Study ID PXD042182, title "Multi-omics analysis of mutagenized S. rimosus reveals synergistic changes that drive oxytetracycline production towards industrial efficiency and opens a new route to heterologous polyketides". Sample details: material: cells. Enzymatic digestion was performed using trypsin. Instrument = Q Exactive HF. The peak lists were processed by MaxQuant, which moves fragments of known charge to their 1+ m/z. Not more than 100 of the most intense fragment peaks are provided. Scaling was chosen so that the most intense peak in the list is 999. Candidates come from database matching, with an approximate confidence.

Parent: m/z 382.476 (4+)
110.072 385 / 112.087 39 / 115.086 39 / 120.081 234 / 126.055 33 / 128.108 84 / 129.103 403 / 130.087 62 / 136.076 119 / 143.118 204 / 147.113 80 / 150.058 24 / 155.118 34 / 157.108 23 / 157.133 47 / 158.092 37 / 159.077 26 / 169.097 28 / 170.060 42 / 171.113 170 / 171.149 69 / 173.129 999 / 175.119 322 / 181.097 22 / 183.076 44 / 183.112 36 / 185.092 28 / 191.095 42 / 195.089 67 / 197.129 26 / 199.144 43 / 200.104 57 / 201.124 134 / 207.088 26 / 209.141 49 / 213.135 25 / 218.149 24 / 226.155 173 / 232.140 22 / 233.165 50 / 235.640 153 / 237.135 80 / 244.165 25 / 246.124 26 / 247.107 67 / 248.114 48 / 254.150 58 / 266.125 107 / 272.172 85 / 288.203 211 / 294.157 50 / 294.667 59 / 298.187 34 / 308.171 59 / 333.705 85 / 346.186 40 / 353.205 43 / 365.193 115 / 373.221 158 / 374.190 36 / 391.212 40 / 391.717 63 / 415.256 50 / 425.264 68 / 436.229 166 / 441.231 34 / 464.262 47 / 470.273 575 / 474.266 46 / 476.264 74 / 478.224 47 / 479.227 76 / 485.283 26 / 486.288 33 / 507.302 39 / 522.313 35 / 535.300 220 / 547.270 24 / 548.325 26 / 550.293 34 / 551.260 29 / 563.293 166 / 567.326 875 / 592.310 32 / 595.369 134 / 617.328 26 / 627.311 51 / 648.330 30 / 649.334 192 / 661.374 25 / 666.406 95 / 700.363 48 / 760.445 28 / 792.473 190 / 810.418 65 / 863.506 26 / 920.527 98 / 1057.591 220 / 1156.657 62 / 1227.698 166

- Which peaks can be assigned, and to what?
  y1 +R = 175.12, y3 +PT = 373.22, y4 +P = 470.27, y4 2+ = 235.64, y5 +P = 567.33, y7 +PK = 792.47, y8 +A = 863.51, y9 +G = 920.53, y10 +H = 1057.59, y11 +V = 1156.66, y12 +A = 1227.70, b2 +TV = 201.12, y1-H2O = 157.11, y1-NH3 = 158.09, b2-H2O = 183.11, a2 = 173.13, int. VA-CO = 143.12, int. AP = 169.10, int. VA = 171.11, int. VV-CO = 171.15, int. HG = 195.09, int. VV = 199.14, int. VH-CO = 209.14, int. PK = 226.16, int. VH = 237.14, int. HGA = 266.13, int. VHG = 294.16, int. AVH = 308.17, int. AVHG = 365.19, imm H = 110.07, imm R-NH3 = 112.09

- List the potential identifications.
  TVVAVHGAPKPPPTR
Certainty: 0.99

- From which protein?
  6-phosphogluconolactonase (pgl2, A0ABY3Z8P6), residues 174 to 188.

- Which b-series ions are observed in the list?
  b2.